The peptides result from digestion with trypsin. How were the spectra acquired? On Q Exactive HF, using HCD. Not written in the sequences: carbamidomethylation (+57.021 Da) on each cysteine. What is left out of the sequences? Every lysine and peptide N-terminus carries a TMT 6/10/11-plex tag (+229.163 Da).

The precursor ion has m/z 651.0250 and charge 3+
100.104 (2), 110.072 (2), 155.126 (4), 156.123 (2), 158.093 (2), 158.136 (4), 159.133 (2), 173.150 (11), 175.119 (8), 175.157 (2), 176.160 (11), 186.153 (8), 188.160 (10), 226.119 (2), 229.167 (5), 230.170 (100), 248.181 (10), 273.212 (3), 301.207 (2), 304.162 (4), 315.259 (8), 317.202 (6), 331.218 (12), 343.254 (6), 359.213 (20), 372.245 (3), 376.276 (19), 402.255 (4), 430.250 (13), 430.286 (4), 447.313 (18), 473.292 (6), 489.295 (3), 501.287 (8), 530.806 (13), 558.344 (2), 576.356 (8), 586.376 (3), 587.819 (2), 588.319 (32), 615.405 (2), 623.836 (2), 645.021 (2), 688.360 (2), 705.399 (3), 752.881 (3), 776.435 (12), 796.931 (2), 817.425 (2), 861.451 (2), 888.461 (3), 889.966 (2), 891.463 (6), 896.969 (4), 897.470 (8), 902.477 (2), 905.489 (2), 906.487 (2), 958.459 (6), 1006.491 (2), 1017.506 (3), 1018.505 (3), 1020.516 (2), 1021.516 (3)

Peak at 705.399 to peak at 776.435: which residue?
The observed gap, 71.036, agrees with the residue mass of alanine (A), 71.037.

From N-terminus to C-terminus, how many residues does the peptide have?
Peptide length = 12 residues.

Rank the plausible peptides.
EGASKDEAEEAK
Certainty: 0.95

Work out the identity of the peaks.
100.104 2 ?
110.072 2 ?
155.126 4 ?
156.123 2 ?
158.093 2 ?
158.136 4 ?
159.133 2 ?
173.150 11 ?
175.119 8 ?
175.157 2 ?
176.160 11 ?
186.153 8 ?
188.160 10 ?
226.119 2 ?
229.167 5 ?
230.170 100 intact tag
248.181 10 ?
273.212 3 ?
301.207 2 ?
304.162 4 ?
315.259 8 ?
317.202 6 ?
331.218 12 a1
343.254 6 ?
359.213 20 b1
372.245 3 ?
376.276 19 y1
402.255 4 ?
430.250 13 ?
430.286 4 y2-NH3
447.313 18 y2
473.292 6 ?
489.295 3 ?
501.287 8 ?
530.806 13 ?
558.344 2 y3-H2O
576.356 8 y3
586.376 3 ?
587.819 2 ?
588.319 32 b7++
615.405 2 ?
623.836 2 b8++
645.021 2 prec-H2O+++
688.360 2 b9++
705.399 3 y4
752.881 3 b10++
776.435 12 y5
796.931 2 y11++
817.425 2 ?
861.451 2 ?
888.461 3 ?
889.966 2 ?
891.463 6 ?
896.969 4 ?
897.470 8 ?
902.477 2 ?
905.489 2 ?
906.487 2 ?
958.459 6 ?
1006.491 2 ?
1017.506 3 ?
1018.505 3 ?
1020.516 2 ?
1021.516 3 ?

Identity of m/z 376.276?
m/z 376.276, ion y1, the last residue (K), charge 1+.

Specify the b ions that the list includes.
b1, b7, b8, b9 and b10.

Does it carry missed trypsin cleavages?
The sequence shows 1: after K5.